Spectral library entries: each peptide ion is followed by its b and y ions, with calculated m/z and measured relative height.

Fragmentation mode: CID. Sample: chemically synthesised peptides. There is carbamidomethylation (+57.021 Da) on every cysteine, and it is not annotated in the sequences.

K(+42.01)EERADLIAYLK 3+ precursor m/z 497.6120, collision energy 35
147.113 4 y1
260.197 17 y2
293.153 6 b4++
300.155 10 b2
304.194 7 y5++
328.672 3 b5++
360.736 4 y6++
386.185 67 b6++
423.260 15 y3
429.198 25 b3
442.727 36 b7++
494.297 3 y4
531.819 13 y9++
534.788 20 b9++
585.299 3 b4
596.340 100 y10++
607.381 50 y5
616.320 7 b10++
656.336 3 b5
660.862 43 y11++
672.862 2 b11++
720.465 24 y6
771.363 25 b6
835.492 5 y7
884.447 39 b7
906.529 1 y8
997.531 3 b8
1068.568 7 b9
1231.632 3 b10

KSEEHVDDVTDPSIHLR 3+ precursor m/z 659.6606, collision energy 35
213.135 1 y3++
269.677 1 y4++
288.203 3 y2
313.193 1 y5++
355.677 2 b6++
361.719 62 y6++
413.190 4 b7++
419.233 7 y7++
425.262 14 y3
469.756 6 y8++
470.704 27 b8++
474.219 2 b4
519.291 12 y9++
520.238 31 b9++
538.346 11 y4
570.762 19 b10++
576.804 6 y10++
611.278 10 b5
625.378 18 y5
628.276 52 b11++
634.318 8 y11++
676.802 2 b12++
683.852 4 y12++
710.347 7 b6
720.318 4 b13++
722.431 100 y6
752.381 5 y13++
776.860 3 b14++
816.902 3 y14++
825.374 7 b7
837.458 27 y7
845.389 10 b15++
881.424 5 y15++
901.931 8 b16++
924.940 32 y16++
938.505 27 y8
940.401 14 b8
1037.574 4 y9
1039.469 8 b9
1140.517 4 b10
1152.601 2 y10
1255.544 24 b11
1267.628 2 y11

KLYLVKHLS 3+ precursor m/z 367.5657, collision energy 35
106.050 1 y1
110.071 1 imm H
203.128 2 b3++
219.134 6 y2
292.182 3 y5++
348.724 2 y6++
356.193 100 y3
405.250 1 b3
430.255 6 y7++
441.782 11 b7++
484.288 8 y4
486.797 17 y8++
498.324 9 b8++
518.334 3 b4
583.356 2 y5
617.402 2 b5
696.440 1 y6

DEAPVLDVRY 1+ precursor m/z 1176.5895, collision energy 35
437.251 67 y3
552.278 3 y4
625.319 1 b6
839.415 1 b8
861.483 7 y7
932.520 71 y8
995.516 13 b9
1061.563 100 y9

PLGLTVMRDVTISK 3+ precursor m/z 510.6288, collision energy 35
211.144 5 b2
234.145 2 y2
268.166 1 b3
381.250 2 b4
434.757 5 b8++
475.260 1 y8++
482.297 5 b5
492.271 5 b9++
547.345 2 y5
575.318 7 y10++
631.860 2 y11++
660.371 100 y12++
662.372 1 y6
692.387 1 b13++
716.913 29 y13++

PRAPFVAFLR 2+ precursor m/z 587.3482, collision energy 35
175.119 12 y1
254.161 36 b2
288.203 4 y2
325.198 7 b3
334.698 2 b6++
370.216 6 b7++
425.253 3 y7++
435.271 5 y3
443.750 6 b8++
460.771 1 y8++
500.292 1 b9++
506.309 11 y4
538.822 15 y9++
569.319 16 b5
605.377 8 y5
668.388 15 b6
739.425 34 b7
752.445 7 y6
849.498 76 y7
886.493 33 b8
920.535 100 y8
999.577 35 b9

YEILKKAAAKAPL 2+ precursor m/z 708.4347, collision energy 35
229.155 40 y2
285.684 1 y6++
293.113 19 b2
300.192 18 y3
388.239 2 b6++
406.197 18 b3
423.758 3 b7++
428.287 8 y4
449.298 3 y9++
459.276 1 b8++
494.795 3 b9++
499.324 6 y5
505.840 7 y10++
519.281 10 b4
558.842 34 b10++
562.382 38 y11++
570.361 6 y6
594.361 54 b11++
626.903 3 y12++
641.398 15 y7
642.887 18 b12++
647.376 5 b5
769.493 21 y8
775.471 9 b6
846.508 13 b7
897.588 15 y9
917.545 16 b8
988.583 27 b9
1010.672 7 y10
1116.678 41 b10
1123.756 3 y11
1187.715 100 b11

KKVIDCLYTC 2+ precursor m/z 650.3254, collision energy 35
257.197 5 b2
280.096 52 y2
356.266 6 b3
443.159 22 y3
469.350 29 b4
510.781 6 b8++
556.244 6 y4
561.305 32 b9++
584.377 52 b5
586.278 2 y9++
716.274 24 y5
744.407 10 b6
831.301 12 y6
857.491 42 b7
944.385 8 y7
1020.555 100 b8
1043.454 5 y8
1121.602 62 b9
1171.549 7 y9

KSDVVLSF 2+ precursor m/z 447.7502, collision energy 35
166.086 69 y1
216.134 7 b2
253.118 100 y2
365.211 9 b7++
366.202 52 y3
430.230 59 b4
465.271 24 y4
529.298 69 b5
642.382 83 b6
679.366 9 y6
729.414 57 b7

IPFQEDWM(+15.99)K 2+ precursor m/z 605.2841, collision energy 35
211.144 2 b2
294.148 1 y2
358.213 2 b3
480.228 12 y3
486.271 3 b4
500.216 9 y7++
548.742 100 y8++
595.254 7 y4
615.314 2 b5
724.297 12 y5
730.341 14 b6
852.356 9 y6
916.420 2 b7
999.424 17 y7
1063.455 3 b8
1096.477 6 y8

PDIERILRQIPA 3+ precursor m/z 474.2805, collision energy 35
187.108 14 y2
213.087 5 b2
306.161 2 b5++
455.214 2 b4
483.814 5 y8++
497.296 3 b8++
548.335 14 y9++
561.325 10 b9++
584.352 1 y5
604.877 42 y10++
617.867 74 b10++
662.391 100 y11++

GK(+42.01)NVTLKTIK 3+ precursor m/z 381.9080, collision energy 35
147.113 3 y1
228.134 16 b2
301.715 2 y5++
342.177 2 b3
352.239 7 y6++
361.245 4 y3
401.773 6 y7++
441.246 4 b4
458.795 100 y8++
489.340 3 y4
499.306 2 b9++
543.848 2 y9++
602.424 4 y5
655.377 1 b6
703.471 8 y6
884.520 1 b8

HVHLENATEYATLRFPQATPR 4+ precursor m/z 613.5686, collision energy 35
237.135 2 b2
308.664 3 b5++
335.188 4 y6++
365.685 10 b6++
373.219 1 y3
374.194 1 b3
396.228 1 y10+++
401.204 23 b7++
408.722 4 y7++
419.907 2 y11+++
444.257 3 y4
451.728 25 b8++
474.261 9 y12+++
487.278 22 b4
493.912 3 b13+++
516.249 58 b9++
517.276 7 y13+++
543.314 35 y9++
545.946 10 b14+++
550.958 3 y14+++
572.315 2 y5
574.637 3 y15+++
593.838 100 y10++
594.969 37 b15+++
597.781 31 b10++
616.320 1 b5
629.357 87 y11++
633.299 43 b11++
655.666 2 y17+++
669.368 3 y6
670.006 2 b17+++
683.823 17 b12++
693.360 2 y18+++
710.888 95 y12++
730.363 3 b6
739.047 1 y19+++
740.365 3 b13++
775.410 47 y13++
801.400 9 b7
816.436 6 y7
818.416 6 b14++
825.934 24 y14++
861.452 5 y15++
891.950 3 b15++
902.448 5 b8
918.474 6 y16++
940.476 7 b16++
1031.490 11 b9